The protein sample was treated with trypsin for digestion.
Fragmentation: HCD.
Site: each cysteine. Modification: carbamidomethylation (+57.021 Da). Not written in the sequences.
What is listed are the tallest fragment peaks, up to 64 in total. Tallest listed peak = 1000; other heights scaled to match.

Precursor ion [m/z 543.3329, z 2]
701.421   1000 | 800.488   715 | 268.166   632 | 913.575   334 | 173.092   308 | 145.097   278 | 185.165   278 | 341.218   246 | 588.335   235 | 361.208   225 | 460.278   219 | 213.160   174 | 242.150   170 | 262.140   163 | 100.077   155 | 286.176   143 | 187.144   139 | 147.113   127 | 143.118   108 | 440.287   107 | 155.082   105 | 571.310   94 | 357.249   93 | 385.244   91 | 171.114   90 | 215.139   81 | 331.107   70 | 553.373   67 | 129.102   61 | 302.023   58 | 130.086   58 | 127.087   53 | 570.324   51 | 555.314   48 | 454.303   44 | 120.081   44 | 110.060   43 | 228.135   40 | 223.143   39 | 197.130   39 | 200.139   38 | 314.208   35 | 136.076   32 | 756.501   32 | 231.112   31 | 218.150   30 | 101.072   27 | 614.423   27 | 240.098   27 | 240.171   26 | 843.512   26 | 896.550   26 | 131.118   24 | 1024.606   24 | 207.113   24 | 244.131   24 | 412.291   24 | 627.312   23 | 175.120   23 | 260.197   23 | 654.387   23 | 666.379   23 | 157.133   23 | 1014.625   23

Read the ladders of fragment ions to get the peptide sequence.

Neutral precursor mass: 1084.651 Da, from m/z 543.3329 at charge 2+.

With water plus a proton (19.018) as the starting point, the y ladder from the C-terminus reads:
y1 147.113: +128.095 = K
y2 262.140: +115.027 = D
y3 361.208: +99.068 = V
y4 460.278: +99.070 = V
y5 588.335: +128.057 = Q
y6 701.421: +113.086 = L/I
y7 800.488: +99.067 = V
y8 913.575: +113.087 = L/I
y9 1014.625: +101.050 = T
Whole peptide (MH+) minus the last y ion: 71.03 = A

Reading from the N-terminal end, the b series starts at a proton (1.007):
b2 173.092: +172.085 = maybe A + T; order not shown
b3 286.176: +113.084 = L/I
b4 385.244: +99.068 = V

matched_peptide = ATLVLQVVDK; calculated_mass = 1084.649 Da. The masses do not tell L from I, so that choice is not read from the ladders.

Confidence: 0.99
Assignments:
- 147.113: y1
- 262.140: y2
- 361.208: y3
- 460.278: y4
- 588.335: y5
- 701.421: y6
- 800.488: y7
- 913.575: y8
- 1014.625: y9
- 173.092: b2
- 286.176: b3
- 385.244: b4
- 129.102: y1-H2O
- 130.086: y1-NH3
- 244.131: y2-H2O
- 570.324: y5-H2O
- 571.310: y5-NH3
- 896.550: y8-NH3
- 155.082: b2-H2O
- 268.166: b3-H2O
- 145.097: a2
- 357.249: a4
- 185.165: internal LV-CO
- 187.144: internal TL-CO
- 197.130: internal TL-H2O
- 200.139: internal QV-CO
- 213.160: internal LV
- 215.139: internal TL
- 228.135: internal QV
- 242.150: internal LQ
- 314.208: internal TLV
- 341.218: internal VLQ
- 440.287: internal VLQV
- 454.303: internal LVLQ
- 101.072: imm. Q